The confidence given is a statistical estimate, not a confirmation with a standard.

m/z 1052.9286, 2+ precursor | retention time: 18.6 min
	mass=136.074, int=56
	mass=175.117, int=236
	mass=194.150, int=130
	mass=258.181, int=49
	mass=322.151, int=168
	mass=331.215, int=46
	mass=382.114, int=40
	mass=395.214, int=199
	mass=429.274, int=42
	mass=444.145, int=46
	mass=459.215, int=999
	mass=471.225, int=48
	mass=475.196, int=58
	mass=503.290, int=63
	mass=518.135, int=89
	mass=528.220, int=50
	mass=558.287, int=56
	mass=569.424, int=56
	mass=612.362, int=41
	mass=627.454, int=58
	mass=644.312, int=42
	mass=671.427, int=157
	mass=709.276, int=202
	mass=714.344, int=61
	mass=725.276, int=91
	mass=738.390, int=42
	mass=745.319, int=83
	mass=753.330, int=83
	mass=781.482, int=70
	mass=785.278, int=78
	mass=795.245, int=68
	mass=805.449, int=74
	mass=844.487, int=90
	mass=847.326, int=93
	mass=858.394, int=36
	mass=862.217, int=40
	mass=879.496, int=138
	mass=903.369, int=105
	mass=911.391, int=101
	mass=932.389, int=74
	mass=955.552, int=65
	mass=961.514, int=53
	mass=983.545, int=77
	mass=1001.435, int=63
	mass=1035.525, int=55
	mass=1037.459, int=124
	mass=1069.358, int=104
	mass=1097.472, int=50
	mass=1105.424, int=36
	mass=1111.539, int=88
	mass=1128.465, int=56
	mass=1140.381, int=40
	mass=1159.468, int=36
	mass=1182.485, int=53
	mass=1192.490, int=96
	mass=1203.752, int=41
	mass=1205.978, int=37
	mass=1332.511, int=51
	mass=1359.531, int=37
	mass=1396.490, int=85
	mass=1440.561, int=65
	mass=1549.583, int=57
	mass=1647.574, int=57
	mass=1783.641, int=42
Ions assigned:
ion	m/z
y1 +R	175.12
y2 +M(ox)	322.15
y3 +H	459.22
y4 +V	558.29
y5 +C(triox)	709.28
y7 +GH	903.37
y10 +STT	1192.49
y3-CH4SO	395.21
immonium Y	136.07
Peptide: YGDGGSTFQSTTGHC(triox)VHM(ox)R, low, 40%
Observed mass: 2103.843 Da

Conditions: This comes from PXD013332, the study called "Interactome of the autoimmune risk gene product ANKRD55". The sample analysed here came from Homo sapiens. Recorded for this sample: strain: HEK293; material: cells; genotype: overexpression of FLAG-ANKRD55 isoform 001; extract: total protein extract, FLAG immunoprecipitate; method: nanoLC-MS/MS, LTQ Orbitrap XL, DDA CID. Proteins were subjected to digestion with trypsin. Fragment ions were generated by CID.